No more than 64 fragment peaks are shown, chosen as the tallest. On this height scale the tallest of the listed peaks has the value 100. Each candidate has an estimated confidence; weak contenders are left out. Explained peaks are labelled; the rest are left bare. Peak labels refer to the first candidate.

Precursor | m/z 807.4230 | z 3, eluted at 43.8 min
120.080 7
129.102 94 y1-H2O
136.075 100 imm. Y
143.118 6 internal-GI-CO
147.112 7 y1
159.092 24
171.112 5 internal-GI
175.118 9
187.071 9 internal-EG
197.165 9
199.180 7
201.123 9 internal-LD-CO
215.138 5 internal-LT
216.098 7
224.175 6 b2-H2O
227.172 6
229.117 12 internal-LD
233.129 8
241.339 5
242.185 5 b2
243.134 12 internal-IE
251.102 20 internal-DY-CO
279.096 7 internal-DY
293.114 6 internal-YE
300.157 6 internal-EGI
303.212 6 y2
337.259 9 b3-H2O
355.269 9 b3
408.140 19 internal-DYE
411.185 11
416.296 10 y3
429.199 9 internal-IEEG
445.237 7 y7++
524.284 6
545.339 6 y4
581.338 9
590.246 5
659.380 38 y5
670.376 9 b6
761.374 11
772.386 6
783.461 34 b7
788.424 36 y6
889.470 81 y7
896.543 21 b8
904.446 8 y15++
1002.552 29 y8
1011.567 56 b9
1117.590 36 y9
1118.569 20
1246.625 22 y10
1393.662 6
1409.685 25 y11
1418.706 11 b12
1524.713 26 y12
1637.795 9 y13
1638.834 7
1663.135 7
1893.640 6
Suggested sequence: KLIEEGILDYEDLTENELRK
Estimated probability: 0.99
Bonds covered: 17 of 19 | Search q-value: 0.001 | Precursor neutral mass: 2419.247 Da | Order taken from the database: K1-L2

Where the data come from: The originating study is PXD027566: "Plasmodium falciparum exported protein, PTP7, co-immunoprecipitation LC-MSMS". The sample was prepared from Plasmodium falciparum 3D7. Experimental condition: material: infected red blood cells, mid-trophozoite stage; genotype: PTP7-GFP endogenous tag; treatment: GFP-Trap pull-down of PTP7-GFP; time: mid-trophozoite stage; medium: RPMI 1640 with human serum and AlbuMAX II, human red blood cells; extract: co-immunoprecipitation eluate (GFP-Trap). The digesting enzyme was trypsin. Acquisition instrument: Q Exactive HF.